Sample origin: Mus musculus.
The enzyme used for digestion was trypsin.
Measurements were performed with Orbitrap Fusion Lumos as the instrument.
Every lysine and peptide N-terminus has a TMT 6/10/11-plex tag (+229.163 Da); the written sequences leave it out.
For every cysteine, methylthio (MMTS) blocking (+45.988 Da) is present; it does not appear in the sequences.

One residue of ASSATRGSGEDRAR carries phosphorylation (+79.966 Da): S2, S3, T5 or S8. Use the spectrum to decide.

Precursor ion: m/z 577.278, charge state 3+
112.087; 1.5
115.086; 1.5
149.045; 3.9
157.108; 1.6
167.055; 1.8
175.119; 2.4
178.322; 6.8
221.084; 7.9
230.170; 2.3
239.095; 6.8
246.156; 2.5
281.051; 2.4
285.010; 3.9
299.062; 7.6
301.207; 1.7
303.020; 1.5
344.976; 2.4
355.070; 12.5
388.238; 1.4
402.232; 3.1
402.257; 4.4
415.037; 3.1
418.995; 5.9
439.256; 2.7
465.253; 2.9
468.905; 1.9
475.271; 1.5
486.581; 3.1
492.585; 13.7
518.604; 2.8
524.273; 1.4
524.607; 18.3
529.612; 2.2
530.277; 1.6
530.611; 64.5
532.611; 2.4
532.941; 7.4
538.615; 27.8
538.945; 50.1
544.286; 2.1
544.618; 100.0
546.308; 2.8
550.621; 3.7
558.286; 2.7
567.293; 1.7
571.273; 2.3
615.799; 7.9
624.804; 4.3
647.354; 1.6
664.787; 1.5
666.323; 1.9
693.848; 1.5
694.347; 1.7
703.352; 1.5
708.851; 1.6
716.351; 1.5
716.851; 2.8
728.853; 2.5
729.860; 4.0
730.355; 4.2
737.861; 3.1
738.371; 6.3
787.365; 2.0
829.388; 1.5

S8 carries the modification: ASSATRGS(+79.97)GEDRAR. S8, not T5, is consistent with b6²⁺ at 402.232 and b5 at 647.354. The ion evidence from b6²⁺ at 402.232, b4 at 546.308 and b5 at 647.354 matches a modified S8 and not a modification on S3. What is seen for b6²⁺ at 402.232, b4 at 546.308 and b5 at 647.354 fits S8 and does not fit S2.

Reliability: 99%
Peak labels: {"112.087": "R-NH3 immonium", "157.108": "y1-H2O", "175.119": "y1", "230.170": "intact tag", "246.156": "y2", "301.207": "b1", "388.238": "b2", "402.232": "b6²⁺", "402.257": "y3", "465.253": "b8-H3PO4²⁺", "475.271": "b3", "544.618": "precursor-H3PO4³⁺", "546.308": "b4", "558.286": "b10-H3PO4²⁺", "571.273": "precursor-H2O³⁺", "615.799": "b11-H3PO4²⁺", "647.354": "b5", "664.787": "b11²⁺", "666.323": "y13-H3PO4²⁺", "693.848": "b12-H3PO4²⁺", "694.347": "b12-H3PO4²⁺+i", "703.352": "y6", "829.388": "y8-H3PO4"}